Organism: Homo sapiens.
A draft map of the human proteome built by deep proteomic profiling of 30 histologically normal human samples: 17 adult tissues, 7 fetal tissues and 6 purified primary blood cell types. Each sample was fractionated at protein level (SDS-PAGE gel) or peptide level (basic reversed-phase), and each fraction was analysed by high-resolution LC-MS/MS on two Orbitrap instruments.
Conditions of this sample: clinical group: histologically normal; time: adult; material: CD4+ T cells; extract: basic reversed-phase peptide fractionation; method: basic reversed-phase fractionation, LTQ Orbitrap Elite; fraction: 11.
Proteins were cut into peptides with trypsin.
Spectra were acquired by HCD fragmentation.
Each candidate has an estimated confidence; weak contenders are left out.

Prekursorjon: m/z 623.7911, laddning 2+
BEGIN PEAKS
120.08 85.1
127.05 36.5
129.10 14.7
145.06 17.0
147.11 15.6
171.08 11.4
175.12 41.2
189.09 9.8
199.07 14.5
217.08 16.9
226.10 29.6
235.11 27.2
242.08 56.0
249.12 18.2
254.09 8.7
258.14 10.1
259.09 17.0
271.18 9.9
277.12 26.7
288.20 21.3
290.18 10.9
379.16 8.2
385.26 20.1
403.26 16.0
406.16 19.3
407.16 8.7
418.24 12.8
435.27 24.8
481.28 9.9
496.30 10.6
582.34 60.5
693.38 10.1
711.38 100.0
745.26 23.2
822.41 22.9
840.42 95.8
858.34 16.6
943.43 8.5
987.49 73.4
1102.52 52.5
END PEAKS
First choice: (carb)-TDFEEFFLR
Estimated confidence: almost certain, 99%
PTMs: carbamylation on the N-terminus | Molecular formula: C58H79N13O18 | Error: +0.8 ppm | Matched intensity: 72% | Protein: Ubiquinol-cytochrome c reductase complex assembly factor 1 (UQCC1, Q9NVA1) | Position in protein: 128-136 | Stretches of unproven order: none
Peaks accounted for:
  120.08 immonium F
  145.06 b1
  175.12 y1
  242.08 b2-H2O
  249.12 FE-CO internal
  259.09 EE internal
  271.18 y2-NH3
  277.12 FE internal
  288.20 y2
  379.16 a3
  406.16 FEE internal
  407.16 b3
  418.24 y3-NH3
  435.27 y3
  582.34 y4
  693.38 y5-H2O
  711.38 y5
  822.41 y6-H2O
  840.42 y6
  987.49 y7
  1102.52 y8